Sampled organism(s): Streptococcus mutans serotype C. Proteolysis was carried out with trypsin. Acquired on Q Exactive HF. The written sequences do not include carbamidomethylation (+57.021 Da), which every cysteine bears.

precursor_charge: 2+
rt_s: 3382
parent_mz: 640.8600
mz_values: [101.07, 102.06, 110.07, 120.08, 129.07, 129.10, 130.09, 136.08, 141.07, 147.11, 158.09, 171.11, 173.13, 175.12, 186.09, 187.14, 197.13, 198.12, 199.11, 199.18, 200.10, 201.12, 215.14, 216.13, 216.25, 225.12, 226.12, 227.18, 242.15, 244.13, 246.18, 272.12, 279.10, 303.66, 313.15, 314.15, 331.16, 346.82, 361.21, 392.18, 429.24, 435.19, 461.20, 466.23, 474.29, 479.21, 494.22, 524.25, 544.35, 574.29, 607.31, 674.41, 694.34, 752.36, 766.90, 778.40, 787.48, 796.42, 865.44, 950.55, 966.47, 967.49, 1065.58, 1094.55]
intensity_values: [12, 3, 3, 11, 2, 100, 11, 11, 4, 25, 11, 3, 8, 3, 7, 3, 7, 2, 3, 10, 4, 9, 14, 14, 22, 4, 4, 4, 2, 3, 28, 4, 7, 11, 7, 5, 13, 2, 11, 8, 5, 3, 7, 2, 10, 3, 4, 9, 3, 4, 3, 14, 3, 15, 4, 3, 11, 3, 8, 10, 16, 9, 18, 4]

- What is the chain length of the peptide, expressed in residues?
  Residues: 11.

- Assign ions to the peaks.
  129.10 (y1-H2O) | 130.09 (y1-NH3) | 136.08 (Y immonium) | 147.11 (y1) | 198.12 (b2-H2O) | 199.11 (b2-NH3) | 216.13 (b2) | 246.18 (y2) | 313.15 (b3-H2O) | 331.16 (b3) | 361.21 (y3) | 392.18 (internal-DYI) | 429.24 (internal-SIID) | 466.23 (a4) | 474.29 (y4) | 479.21 (internal-DYIS) | 494.22 (b4) | 607.31 (b5) | 674.41 (y6) | 694.34 (b6) | 787.48 (y7) | 950.55 (y8) | 1065.58 (y9)

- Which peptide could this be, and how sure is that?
  SKDYISIIDVK
Conf.: near certain, 99%

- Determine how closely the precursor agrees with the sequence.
  Calculated m/z: 640.8585; error: +2.4 ppm.

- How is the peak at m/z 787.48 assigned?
  The ion y7 gives the peak at m/z 787.48; it corresponds to the last 7 residues (ISIIDVK), charge 1+.

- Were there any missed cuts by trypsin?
  The missed-cleavage count is 1, with no cut after K2.

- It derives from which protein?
  Asparagine--tRNA ligase (asnS, Q8DTM2), residues 2 to 12.